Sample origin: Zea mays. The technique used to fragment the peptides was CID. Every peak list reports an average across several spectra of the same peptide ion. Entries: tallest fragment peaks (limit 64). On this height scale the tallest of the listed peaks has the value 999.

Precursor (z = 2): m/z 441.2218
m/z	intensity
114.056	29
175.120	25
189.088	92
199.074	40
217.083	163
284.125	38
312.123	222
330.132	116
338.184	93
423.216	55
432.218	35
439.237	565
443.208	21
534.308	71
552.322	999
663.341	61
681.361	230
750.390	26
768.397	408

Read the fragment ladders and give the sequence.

In neutral form, the 2+ precursor at m/z 441.2218 has a mass of 880.429 Da.

y ladder, read from the C-terminal end, beginning with water plus a proton (19.018):
y1 175.120: +156.102 = R
y2 338.184: +163.064 = Y
y3 439.237: +101.053 = T
y4 552.322: +113.085 = L/I
y5 681.361: +129.039 = E
y6 768.397: +87.036 = S
Final y -> MH+: 113.04 = A with the terminal +42.01

The b series is read from the N-terminus and starts from a proton (1.007):
b1 114.056: +113.049 = A with the terminal +42.01
b3 330.132: +216.076 = possibly C + L/I, or D + T, or E + S
b4 443.208: +113.076 = L/I
From the end of the b ladder to the whole peptide (MH+, less water): 420.22 = a gap, left open

Spectrum assigned to [Acetyl]-ASELTYR (calc. 880.429 Da). Telling L from I takes more than these masses.

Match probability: 99%
Matched peaks: 114.06 -> b1, 175.12 -> y1, 189.09 -> internal SE-CO, 199.07 -> internal SE-H2O, 217.08 -> internal SE, 312.12 -> b3-H2O, 330.13 -> b3, 338.18 -> y2, 432.22 -> prec-H2O 2+, 439.24 -> y3, 443.21 -> b4, 534.31 -> y4-H2O, 552.32 -> y4, 663.34 -> y5-H2O, 681.36 -> y5, 750.39 -> y6-H2O, 768.40 -> y6